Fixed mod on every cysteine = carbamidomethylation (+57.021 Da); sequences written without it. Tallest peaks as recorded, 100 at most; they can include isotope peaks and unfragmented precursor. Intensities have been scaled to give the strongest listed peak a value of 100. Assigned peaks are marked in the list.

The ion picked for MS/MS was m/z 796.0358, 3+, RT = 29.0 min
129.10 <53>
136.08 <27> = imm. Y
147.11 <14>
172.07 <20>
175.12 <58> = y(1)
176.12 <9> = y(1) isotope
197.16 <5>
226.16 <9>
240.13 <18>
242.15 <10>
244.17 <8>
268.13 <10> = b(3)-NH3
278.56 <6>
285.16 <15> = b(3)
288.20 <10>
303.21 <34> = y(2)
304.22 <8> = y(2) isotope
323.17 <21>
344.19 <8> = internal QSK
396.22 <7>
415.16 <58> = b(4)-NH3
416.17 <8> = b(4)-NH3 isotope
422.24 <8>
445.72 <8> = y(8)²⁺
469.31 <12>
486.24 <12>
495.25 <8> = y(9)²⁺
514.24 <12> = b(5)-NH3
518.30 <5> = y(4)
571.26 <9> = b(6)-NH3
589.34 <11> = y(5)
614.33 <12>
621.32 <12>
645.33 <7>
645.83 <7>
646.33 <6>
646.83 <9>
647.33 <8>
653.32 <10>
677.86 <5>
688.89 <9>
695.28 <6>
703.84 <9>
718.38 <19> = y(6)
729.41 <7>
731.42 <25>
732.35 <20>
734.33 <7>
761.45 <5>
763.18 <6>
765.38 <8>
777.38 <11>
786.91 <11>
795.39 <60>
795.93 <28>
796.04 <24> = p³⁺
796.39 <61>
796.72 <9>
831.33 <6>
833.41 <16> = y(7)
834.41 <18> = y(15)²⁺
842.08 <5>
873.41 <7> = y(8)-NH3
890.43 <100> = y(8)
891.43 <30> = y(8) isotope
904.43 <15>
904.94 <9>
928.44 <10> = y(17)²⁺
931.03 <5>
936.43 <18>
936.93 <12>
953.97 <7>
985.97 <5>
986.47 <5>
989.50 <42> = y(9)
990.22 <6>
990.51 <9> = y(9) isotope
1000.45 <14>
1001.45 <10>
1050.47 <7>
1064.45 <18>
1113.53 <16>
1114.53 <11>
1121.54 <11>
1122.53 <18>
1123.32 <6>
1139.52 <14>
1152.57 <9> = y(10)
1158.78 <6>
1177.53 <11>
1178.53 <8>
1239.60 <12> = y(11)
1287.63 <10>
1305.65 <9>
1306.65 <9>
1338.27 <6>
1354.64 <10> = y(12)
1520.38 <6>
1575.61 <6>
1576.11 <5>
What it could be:
1. QGVM[Oxidation]VGMGQKDSYVGDEAQSKR 0.85
Calculated monoisotopic mass: 2385.1053 Da
Precursor mass error: -8.3 ppm

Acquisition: Sample species: Homo sapiens. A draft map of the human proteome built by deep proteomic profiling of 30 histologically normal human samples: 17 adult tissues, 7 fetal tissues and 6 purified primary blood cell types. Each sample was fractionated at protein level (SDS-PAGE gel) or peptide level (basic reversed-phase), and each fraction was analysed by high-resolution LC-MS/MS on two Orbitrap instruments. Conditions of this sample: clinical group: histologically normal; time: fetal; material: ovary; extract: basic reversed-phase peptide fractionation; method: basic reversed-phase fractionation, LTQ Orbitrap Elite; fraction: 02. Frag. method: HCD.